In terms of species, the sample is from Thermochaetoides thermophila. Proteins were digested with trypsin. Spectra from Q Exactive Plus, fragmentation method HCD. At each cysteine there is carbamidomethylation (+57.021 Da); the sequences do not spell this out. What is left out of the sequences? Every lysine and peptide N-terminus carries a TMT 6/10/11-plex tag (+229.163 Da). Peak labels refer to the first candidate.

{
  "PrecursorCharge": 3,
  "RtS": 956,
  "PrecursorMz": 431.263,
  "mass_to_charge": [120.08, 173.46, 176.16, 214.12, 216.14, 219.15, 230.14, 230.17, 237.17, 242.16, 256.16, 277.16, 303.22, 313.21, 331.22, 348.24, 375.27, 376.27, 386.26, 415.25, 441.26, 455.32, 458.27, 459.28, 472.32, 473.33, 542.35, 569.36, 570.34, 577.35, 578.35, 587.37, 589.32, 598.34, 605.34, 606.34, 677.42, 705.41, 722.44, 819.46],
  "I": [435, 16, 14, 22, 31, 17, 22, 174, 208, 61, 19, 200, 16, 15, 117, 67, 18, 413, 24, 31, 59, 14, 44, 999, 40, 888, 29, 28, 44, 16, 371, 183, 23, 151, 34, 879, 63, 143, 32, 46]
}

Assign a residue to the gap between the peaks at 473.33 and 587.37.
The observed gap, 114.04, agrees with the residue mass of asparagine (N), 114.04.

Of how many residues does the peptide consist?
A total of 7 residues.

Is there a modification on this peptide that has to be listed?
No modification to report.

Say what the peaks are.
120.08 imm. F | 214.12 internal-VN | 230.17 tag ion | 237.17 y2++ | 303.22 a1+ | 331.22 b1+ | 376.27 y1+ | 441.26 b2-H2O+ | 455.32 y2-H2O+ | 459.28 b2+ | 473.33 y2+ | 569.36 y3-H2O+ | 570.34 y3-NH3+ | 578.35 a3+ | 587.37 y3+ | 589.32 b3-NH3+ | 606.34 b3+ | 677.42 a4+ | 705.41 b4+ | 819.46 b5+

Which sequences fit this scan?
* TQFVNPK (99%)

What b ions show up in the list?
b1, b2, b3, b4 and b5.

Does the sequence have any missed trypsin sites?
No site was missed.

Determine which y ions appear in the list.
y1, y2 and y3.

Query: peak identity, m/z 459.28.
At m/z 459.28 the ion is b2+, which denotes the first 2 residues (TQ), charge 1+.